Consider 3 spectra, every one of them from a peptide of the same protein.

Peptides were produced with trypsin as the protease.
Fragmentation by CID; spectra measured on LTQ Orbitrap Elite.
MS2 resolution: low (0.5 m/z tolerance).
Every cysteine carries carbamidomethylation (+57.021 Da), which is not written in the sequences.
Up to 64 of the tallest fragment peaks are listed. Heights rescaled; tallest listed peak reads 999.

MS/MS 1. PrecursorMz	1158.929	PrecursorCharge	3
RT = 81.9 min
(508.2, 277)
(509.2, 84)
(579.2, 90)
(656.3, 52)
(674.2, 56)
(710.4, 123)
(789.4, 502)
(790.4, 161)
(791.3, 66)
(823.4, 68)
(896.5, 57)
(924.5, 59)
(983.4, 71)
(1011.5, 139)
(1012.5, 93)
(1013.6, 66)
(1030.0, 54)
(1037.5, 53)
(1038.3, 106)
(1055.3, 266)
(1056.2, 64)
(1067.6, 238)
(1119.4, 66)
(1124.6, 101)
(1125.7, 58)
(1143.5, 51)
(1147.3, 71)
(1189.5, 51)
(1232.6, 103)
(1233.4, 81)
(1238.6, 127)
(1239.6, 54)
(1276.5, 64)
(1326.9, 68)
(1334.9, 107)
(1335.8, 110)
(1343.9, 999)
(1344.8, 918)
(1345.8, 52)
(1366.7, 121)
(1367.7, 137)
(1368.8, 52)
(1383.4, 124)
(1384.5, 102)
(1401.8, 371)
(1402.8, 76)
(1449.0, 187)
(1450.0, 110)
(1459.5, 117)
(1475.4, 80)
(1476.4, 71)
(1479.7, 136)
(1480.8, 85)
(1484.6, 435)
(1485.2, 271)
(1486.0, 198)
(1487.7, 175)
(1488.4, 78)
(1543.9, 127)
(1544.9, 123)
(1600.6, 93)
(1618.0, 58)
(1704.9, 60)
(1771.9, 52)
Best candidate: FKLLGDDPKEEEKLESHLQNLSTLMAPTYK 99%
Marked peaks:
ion	m/z
y4	508.2
y4 M+1	509.2
y5	579.2
b6-H2O	656.3
y6	710.4
b7	789.4
b7 M+1	790.4
y7	823.4
y8	924.5
y9	1011.5
y9 M+1	1012.5
y18 2+	1037.5
b18 2+	1055.3
y10	1124.6
y10 M+1	1125.7
b10	1143.5
b21 2+	1232.6
y11	1238.6
y11 M+1	1239.6
b23 2+	1326.9
y23 2+	1343.9
y12	1366.7
b24 2+	1383.4
b25 2+	1449.0
b26-H2O 2+	1475.4
y13	1479.7
y13 M+1	1480.8
b26 2+	1484.6
y26 2+	1487.7
y27 2+	1543.9
y28 2+	1600.6
b15	1771.9

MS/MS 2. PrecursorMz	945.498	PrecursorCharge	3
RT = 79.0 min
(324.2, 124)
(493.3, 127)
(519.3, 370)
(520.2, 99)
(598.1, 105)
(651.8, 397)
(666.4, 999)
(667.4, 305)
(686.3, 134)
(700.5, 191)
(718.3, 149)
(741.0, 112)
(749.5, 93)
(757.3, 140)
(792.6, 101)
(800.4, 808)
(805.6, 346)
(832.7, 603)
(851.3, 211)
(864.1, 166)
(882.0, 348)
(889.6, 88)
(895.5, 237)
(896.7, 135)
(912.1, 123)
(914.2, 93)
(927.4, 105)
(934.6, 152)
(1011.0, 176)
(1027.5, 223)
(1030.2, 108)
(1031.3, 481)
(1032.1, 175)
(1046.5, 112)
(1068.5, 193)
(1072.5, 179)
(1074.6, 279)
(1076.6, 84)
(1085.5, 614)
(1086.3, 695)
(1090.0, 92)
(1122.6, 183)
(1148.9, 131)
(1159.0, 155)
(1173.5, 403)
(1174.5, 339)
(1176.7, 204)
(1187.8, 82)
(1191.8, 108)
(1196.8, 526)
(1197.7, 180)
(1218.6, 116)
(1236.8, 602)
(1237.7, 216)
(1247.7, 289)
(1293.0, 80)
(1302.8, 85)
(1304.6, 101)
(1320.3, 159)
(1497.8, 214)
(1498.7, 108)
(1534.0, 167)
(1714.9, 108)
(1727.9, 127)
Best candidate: LLDTPIKNLLDTPVKTQYDFPSCR 99%
Marked peaks:
ion	m/z
b3-H2O	324.2
y4	519.3
y4 M+1	520.2
y5	666.4
y5 M+1	667.4
y12 2+	749.5
y13 2+	800.4
b21 3+	805.6
b16 2+	882.0
b8	895.5
b8 M+1	896.7
y15 2+	914.2
y7-NH3	927.4
y17 2+ or b18 2+	1027.5
y8	1072.5
b19 2+	1085.5
b20 2+	1159.0
y9	1173.5
y9 M+1	1174.5
y20-H2O 2+	1187.8
y20 2+	1196.8
b11	1236.8
b11 M+1	1237.7
y22 2+	1304.6
y12	1497.8
y12 M+1	1498.7
b14	1534.0

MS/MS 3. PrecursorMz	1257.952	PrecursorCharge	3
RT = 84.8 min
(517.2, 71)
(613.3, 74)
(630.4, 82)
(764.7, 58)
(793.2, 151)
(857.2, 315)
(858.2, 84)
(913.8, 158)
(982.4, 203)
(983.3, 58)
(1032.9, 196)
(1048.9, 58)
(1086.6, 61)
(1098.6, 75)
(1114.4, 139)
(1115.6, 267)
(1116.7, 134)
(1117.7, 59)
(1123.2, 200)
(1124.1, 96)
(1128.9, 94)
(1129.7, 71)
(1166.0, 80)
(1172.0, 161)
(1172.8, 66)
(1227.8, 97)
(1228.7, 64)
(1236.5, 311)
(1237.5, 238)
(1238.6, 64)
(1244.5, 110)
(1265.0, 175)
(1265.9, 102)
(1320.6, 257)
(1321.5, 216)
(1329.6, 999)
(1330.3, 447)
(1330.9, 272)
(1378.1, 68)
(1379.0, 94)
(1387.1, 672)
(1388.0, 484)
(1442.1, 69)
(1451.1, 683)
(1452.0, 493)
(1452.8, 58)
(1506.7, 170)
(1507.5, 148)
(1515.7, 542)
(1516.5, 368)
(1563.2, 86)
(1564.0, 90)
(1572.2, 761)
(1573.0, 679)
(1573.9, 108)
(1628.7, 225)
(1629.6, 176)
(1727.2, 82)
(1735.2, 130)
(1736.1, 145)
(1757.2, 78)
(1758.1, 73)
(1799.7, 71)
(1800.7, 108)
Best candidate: CVEQIIEKDEGPFYTHLGAGPNVAAIREIMEER 99%
Marked peaks:
ion	m/z
b4	517.2
b5-NH3	613.3
b5	630.4
y14 2+	793.2
y16 2+	857.2
y17 2+	913.8
b8-H2O or y18 2+	982.4
y19 2+ or b28 3+	1032.9
b9-NH3	1098.6
b9	1115.6
b9 M+1	1116.7
b20 2+	1123.2
y30 3+	1128.9
b21 2+ or y31 3+	1172.0
y22 2+	1236.5
b10	1244.5
y23 2+	1265.0
y24 2+	1329.6
y25 2+	1387.1
y26 2+	1451.1
y27 2+	1515.7
y28 2+	1572.2
y29 2+	1628.7
b31 2+	1735.2
y31 2+	1757.2
b32 2+	1799.7

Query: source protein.
Methylcytosine dioxygenase TET2 (TET2, Q6N021).